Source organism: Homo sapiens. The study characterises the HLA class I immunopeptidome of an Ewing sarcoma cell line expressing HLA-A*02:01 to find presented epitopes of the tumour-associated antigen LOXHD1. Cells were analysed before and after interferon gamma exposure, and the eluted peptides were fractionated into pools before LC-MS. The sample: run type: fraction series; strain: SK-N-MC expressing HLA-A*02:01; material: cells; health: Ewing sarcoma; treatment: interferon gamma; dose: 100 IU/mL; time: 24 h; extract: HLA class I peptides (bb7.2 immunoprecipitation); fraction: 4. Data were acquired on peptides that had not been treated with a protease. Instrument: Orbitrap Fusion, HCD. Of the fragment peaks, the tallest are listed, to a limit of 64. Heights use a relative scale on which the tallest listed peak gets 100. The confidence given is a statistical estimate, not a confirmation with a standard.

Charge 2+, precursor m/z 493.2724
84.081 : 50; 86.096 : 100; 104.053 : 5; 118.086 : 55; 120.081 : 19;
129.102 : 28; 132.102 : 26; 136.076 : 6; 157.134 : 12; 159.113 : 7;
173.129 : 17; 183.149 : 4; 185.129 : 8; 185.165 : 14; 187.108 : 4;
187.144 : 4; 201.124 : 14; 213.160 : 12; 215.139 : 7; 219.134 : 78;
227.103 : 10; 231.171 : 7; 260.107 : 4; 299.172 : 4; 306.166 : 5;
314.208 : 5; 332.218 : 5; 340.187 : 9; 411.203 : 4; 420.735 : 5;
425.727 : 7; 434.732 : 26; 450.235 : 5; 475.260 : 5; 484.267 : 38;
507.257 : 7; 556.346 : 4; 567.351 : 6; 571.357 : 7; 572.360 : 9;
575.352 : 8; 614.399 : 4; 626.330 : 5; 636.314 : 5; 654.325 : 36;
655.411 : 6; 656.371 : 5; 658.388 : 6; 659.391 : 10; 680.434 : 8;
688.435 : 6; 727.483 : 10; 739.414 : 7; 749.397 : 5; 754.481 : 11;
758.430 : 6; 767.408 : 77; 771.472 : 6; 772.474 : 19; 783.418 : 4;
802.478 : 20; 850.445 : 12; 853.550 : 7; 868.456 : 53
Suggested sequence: KSYAGFLTV
Match probability: 0.99
PTMs: none; Chemical formula: C47H72N10O13; Precursor mass error: +2.2 ppm; Matched intensity: 64%; Bond coverage: 5 of 8; Organism: Homo sapiens; Neutral mass: 984.530 Da; Order not shown by the fragments: K1-A4
Assigned peaks: 118.086 y1, 219.134 y2, 332.218 y3, 450.235 b4, 507.257 b5, 654.325 b6, 767.408 b7, 868.456 b8, 434.732 b8(2+), 201.124 y2-H2O, 314.208 y3-H2O, 636.314 b6-H2O, 749.397 b7-H2O, 850.445 b8-H2O, 425.727 b8-H2O(2+), 626.330 a6, 739.414 a7, 484.267 p-H2O(2+), 187.144 LT-CO internal, 215.139 LT internal, 84.081 imm(K-NH3), 86.096 imm(L/I), 120.081 imm(F), 136.076 imm(Y)